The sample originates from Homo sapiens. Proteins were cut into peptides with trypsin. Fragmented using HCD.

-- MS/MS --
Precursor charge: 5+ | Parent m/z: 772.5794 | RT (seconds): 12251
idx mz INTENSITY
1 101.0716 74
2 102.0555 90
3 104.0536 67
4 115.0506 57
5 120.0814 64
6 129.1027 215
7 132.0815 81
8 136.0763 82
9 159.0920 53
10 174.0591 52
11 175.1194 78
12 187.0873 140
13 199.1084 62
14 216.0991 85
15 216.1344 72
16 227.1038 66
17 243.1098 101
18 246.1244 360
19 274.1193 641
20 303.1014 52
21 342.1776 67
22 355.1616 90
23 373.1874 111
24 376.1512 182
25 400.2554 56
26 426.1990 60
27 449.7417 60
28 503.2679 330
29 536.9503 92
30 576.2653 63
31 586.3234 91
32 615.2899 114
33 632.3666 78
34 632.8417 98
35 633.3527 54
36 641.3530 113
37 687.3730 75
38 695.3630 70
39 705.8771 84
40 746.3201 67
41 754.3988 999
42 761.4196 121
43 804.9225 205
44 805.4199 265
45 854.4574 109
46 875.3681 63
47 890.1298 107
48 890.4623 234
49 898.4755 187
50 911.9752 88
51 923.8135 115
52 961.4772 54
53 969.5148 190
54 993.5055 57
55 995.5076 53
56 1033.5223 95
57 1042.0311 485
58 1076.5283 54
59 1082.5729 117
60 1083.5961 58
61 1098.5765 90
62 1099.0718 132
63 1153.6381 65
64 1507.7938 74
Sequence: SWVNQMESQTGEASKLPYDVTPEQALAHEEVKTR - 0.99
Modified residues: none
Theoretical neutral mass: 3857.8530 Da
Intensity explained: 85%
Backbone bonds with an ion: 21 of 33
Protein's organism: Homo sapiens
Measured neutral mass: 3857.861 Da
Order not fixed by the main ion series: S1-W2, N4-Q5, M6-E7, S8-Q9, G11-K15, A25-L26, E30-T33
Fragment assignments: 101.07 is Q immonium, 102.06 is E immonium, 104.05 is M immonium, 136.08 is Y immonium, 159.09 is W immonium, 175.12 is y1+, 199.11 is internal-TP, 216.10 is internal-SQ, 216.13 is internal-SK, 227.10 is internal-PE, 243.11 is internal-NQ, 246.12 is a2+, 274.12 is b2+, 342.18 is internal-VNQ, 355.16 is internal-PEQ, 373.19 is b3+, 376.15 is internal-PYD, 400.26 is internal-ASKL, 426.20 is internal-PEQA, 449.74 is y7++, 503.27 is y13+++, 536.95 is y14+++, 576.27 is internal-PYDVT, 615.29 is b5+, 632.37 is y5+, 632.84 is y11-NH3++, 641.35 is y11++, 705.88 is y12++, 754.40 is y13++, 761.42 is y6+, 804.92 is y14++, 805.42 is y14++ isotope, 854.46 is y15++, 875.37 is b7+, 890.13 is y24+++, 890.46 is y24+++ isotope, 898.48 is y7+, 911.98 is y16++, 923.81 is y25+++, 969.51 is y8+, 993.51 is y17++, 995.51 is y27+++, 1033.52 is y18-NH3++, 1042.03 is y18++, 1098.58 is y19++, 1099.07 is y19++ isotope, 1153.64 is y10+, 1507.79 is y13+